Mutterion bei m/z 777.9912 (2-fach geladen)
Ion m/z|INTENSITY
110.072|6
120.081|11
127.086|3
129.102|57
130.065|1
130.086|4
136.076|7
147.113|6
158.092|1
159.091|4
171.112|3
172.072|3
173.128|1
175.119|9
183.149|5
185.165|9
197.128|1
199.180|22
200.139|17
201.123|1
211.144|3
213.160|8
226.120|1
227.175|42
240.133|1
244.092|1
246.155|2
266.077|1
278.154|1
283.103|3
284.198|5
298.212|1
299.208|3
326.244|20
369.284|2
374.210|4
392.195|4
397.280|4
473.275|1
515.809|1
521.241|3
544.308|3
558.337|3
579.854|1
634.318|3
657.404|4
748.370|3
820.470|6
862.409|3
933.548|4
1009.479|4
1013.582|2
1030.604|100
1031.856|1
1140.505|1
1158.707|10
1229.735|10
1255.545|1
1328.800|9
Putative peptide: IIVAKPLYVALAQR
Match probability: 99%
PTMs: none
Molecular formula: C74H127N19O17
Monoisotopic mass: 1553.9657 Da
Precursor mass error: +1.4 ppm
Matched intensity: 70%
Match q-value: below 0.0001
Precursor neutral mass: 1553.968 Da
Order not fixed by the main ion series: A10-L11, A12-Q13
Matched peaks: [(136.076, "immonium Y"), (158.092, "y_1-NH3"), (171.112, "internal-VA"), (175.119, "y_1"), (183.149, "internal-PL-CO"), (185.165, "internal-IV-CO"), (199.180, "a_2"), (200.139, "internal-AK"), (211.144, "internal-PL"), (213.160, "internal-IV"), (227.175, "b_2"), (284.198, "internal-IVA"), (299.208, "internal-VAK"), (326.244, "b_3"), (369.284, "a_4"), (374.210, "y_3"), (397.280, "b_4"), (473.275, "internal-PLYV"), (515.809, "y_9^2+"), (558.337, "y_5"), (579.854, "y_10^2+"), (657.404, "y_6"), (820.470, "y_7"), (933.548, "y_8"), (1013.582, "y_9-NH3"), (1030.604, "y_9"), (1158.707, "y_10"), (1229.735, "y_11"), (1328.800, "y_12")]

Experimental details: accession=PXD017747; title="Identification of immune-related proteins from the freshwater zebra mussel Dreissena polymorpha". The sample material stems from Dreissena polymorpha. Protease for the digest: trypsin. Measured on Q Exactive HF.